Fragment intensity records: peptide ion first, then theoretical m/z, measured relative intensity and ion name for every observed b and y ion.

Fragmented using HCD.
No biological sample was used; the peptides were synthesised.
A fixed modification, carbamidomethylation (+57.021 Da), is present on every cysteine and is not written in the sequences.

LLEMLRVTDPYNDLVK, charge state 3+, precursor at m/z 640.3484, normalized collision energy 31
147.113, 130 (y1)
227.175, 320 (b2)
246.181, 90 (y2)
356.218, 60 (b3)
359.265, 60 (y3)
378.725, 10 (b6²⁺)
424.729, 90 (y7²⁺)
474.292, 30 (y4)
588.335, 50 (y5)
660.351, 30 (y11²⁺)
716.893, 90 (y12²⁺)
751.398, 30 (y6)
780.890, 20 (b13²⁺)
782.414, 230 (y13²⁺)
846.935, 1000 (y14²⁺)
848.451, 620 (y7)
855.512, 10 (b7)
903.477, 280 (y15²⁺)
963.478, 40 (y8)
1064.526, 20 (y9)
1071.587, 50 (b9)
1163.594, 10 (y10)

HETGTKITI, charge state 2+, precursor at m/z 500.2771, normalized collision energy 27
132.102, 140 (y1)
233.150, 1000 (y2)
267.109, 740 (b2)
327.664, 60 (b6²⁺)
346.234, 50 (y3)
368.156, 70 (b3)
384.206, 370 (b7²⁺)
434.730, 740 (b8²⁺)
474.329, 40 (y4)
526.226, 190 (b5)
632.398, 70 (y6)
654.321, 500 (b6)
733.445, 520 (y7)
767.405, 380 (b7)
862.488, 270 (y8)
868.452, 40 (b8)

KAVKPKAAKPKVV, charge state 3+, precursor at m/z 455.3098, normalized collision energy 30
118.086, 135 (y1)
200.139, 81 (b2)
217.155, 284 (y2)
262.681, 27 (b5²⁺)
299.208, 95 (b3)
326.729, 135 (b6²⁺)
356.739, 41 (y7²⁺)
362.247, 41 (b7²⁺)
397.766, 27 (b8²⁺)
420.787, 14 (y8²⁺)
427.303, 95 (b4)
442.302, 270 (y4)
461.813, 81 (b9²⁺)
469.313, 257 (y9²⁺)
510.340, 203 (b10²⁺)
524.355, 257 (b5)
533.361, 230 (y10²⁺)
570.397, 54 (y5)
574.387, 257 (b11²⁺)
582.895, 311 (y11²⁺)
618.414, 1000 (y12²⁺)
623.922, 149 (b12²⁺)
641.434, 108 (y6)
712.472, 203 (y7)
723.488, 68 (b7)
794.525, 95 (b8)
840.567, 54 (y8)
922.620, 41 (b9)
937.619, 297 (y9)

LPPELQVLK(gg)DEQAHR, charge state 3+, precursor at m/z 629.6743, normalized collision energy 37
175.119, 530 (y1)
211.144, 240 (b2)
312.178, 260 (y2)
383.215, 360 (y3)
437.239, 140 (b4)
499.244, 140 (y7²⁺)
511.274, 370 (y4)
555.786, 120 (y8²⁺)
605.320, 80 (y9²⁺)
640.316, 640 (y5)
669.350, 80 (y10²⁺)
678.382, 40 (b6)
725.892, 120 (y11²⁺)
755.343, 1000 (y6)
777.451, 230 (b7)
790.413, 100 (y12²⁺)
838.939, 290 (y13²⁺)
887.466, 150 (y14²⁺)
997.481, 750 (y7)
1110.565, 810 (y8)
1209.633, 440 (y9)
1337.692, 190 (y10)
1450.776, 110 (y11)